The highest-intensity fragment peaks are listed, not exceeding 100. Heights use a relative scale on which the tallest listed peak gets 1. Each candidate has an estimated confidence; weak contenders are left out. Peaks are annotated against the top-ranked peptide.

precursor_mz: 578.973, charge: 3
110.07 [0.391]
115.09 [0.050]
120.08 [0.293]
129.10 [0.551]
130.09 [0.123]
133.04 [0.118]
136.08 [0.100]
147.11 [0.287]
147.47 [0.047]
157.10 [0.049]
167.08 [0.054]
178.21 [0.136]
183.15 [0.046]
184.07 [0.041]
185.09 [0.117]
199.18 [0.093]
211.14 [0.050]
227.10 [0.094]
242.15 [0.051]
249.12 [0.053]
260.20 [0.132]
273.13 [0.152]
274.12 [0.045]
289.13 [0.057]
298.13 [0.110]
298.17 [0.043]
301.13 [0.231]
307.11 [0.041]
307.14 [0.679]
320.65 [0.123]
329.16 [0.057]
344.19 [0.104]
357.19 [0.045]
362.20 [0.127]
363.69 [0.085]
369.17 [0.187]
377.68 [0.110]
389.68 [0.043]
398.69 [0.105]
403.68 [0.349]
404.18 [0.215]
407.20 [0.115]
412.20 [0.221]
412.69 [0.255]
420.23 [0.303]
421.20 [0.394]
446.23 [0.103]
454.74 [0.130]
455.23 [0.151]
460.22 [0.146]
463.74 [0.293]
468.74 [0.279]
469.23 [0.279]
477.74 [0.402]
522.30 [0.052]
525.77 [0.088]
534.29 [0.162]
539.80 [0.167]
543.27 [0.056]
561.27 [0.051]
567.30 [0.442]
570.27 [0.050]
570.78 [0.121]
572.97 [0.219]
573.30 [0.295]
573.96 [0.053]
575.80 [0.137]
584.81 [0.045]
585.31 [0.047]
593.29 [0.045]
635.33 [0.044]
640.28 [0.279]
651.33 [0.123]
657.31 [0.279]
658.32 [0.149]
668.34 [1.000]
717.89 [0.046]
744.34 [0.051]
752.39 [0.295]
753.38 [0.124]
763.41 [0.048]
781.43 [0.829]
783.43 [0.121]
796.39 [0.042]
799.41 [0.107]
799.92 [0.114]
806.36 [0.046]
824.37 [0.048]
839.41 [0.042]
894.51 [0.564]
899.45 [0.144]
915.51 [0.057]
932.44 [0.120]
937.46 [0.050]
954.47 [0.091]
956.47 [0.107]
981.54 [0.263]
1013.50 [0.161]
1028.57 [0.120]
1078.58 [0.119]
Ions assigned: y1+ +K 147.11, y2+ +C(cam) 307.14, y3+ +L 420.23, y4+ +F 567.30, y5+ +T 668.34, y6+ +I 781.43, y7+ +L 894.51, y8+ +S 981.54, y9+ +P 1078.58, y9++ 539.80, y12++ +KNN 717.89, y13++ +Y 799.41, b2+ +HY 301.13, b4+ +KN 543.27, b5+ +N 657.31, b5++ 329.16, b6++ +P 377.68, b7++ +S 421.20, b8+ +L 954.47, b8++ 477.74, b9++ +I 534.29, b10++ +T 584.81, y1-H2O+ 129.10, y1-NH3+ 130.09, y2-H2O+ 289.13, y6-H2O+ 763.41, b3-NH3+ 412.20, b5-NH3+ 640.28, b5-NH3++ 320.65, b6-NH3++ 369.17, b7-NH3+ 824.37, b7-NH3++ 412.69, b8-NH3+ 937.46, b8-H2O++ 468.74, b8-NH3++ 469.23, b9-NH3++ 525.77, b10-H2O++ 575.80, a2+ 273.13, prec-H2O+++ 572.97, prec-NH3+++ 573.30, internal PS-CO 157.10, internal PS-H2O 167.08, internal PS 185.09, internal TF 249.12, internal LC(cam) 274.12, internal PSL 298.17, internal ITF-H2O 344.19, internal KNN 357.19, internal ITF 362.20, immonium H 110.07, immonium F 120.08, immonium C(cam) 133.04, immonium Y 136.08, b10++ isotope 585.31, b5+ isotope 658.32, y13++ isotope 799.92
Peptide: HYKNNPSLITFLC(cam)K [secure]
Modified residues: carbamidomethylation on C13 | Molecular formula: C79H123N21O21S | Share of listed intensity explained: 72% | Backbone bonds with an ion: 12 of 13 | Neutral mass: 1733.897 Da | Order not shown by the fragments: K3-N4

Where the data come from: Conditions of this sample: run type: standard; material: synthetic tryptic peptide pool. Data were collected with HCD fragmentation on Orbitrap Fusion ETD. Source: synthetic peptides.